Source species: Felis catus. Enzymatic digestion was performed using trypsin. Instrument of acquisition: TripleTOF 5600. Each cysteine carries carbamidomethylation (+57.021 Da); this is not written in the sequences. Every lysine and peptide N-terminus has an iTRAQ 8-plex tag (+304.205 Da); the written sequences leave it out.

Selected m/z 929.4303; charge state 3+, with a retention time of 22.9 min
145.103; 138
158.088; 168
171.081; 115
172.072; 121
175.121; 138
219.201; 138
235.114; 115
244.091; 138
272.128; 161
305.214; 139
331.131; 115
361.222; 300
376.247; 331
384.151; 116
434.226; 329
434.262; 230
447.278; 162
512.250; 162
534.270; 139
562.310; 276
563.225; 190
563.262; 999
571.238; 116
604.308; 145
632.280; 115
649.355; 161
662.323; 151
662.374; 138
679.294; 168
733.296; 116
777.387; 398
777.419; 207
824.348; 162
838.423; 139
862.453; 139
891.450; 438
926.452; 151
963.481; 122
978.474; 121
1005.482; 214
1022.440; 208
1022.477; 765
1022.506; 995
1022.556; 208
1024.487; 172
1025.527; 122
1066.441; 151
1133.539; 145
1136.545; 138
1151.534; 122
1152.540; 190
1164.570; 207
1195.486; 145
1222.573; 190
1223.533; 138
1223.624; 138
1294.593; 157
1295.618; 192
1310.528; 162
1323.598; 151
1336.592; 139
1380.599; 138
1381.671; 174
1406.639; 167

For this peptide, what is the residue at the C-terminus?
That is arginine (R).

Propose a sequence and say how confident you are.
AADSQNSGEGNAGTAEPSFSQDVSR - secure, 99%

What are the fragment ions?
[(175.121, "y1+"), (244.091, "internal-GEG"), (305.214, "intact tag"), (361.222, "y3+"), (376.247, "b1+"), (447.278, "b2+"), (562.310, "b3+"), (604.308, "y5+"), (649.355, "b4+"), (662.323, "y12++"), (777.419, "b5+"), (891.450, "b6+"), (978.474, "b7+"), (1005.482, "y9-NH3+"), (1022.477, "y9+"), (1133.539, "y10-H2O+"), (1151.534, "y10+"), (1222.573, "y11+"), (1323.598, "y12+"), (1406.639, "b12+")]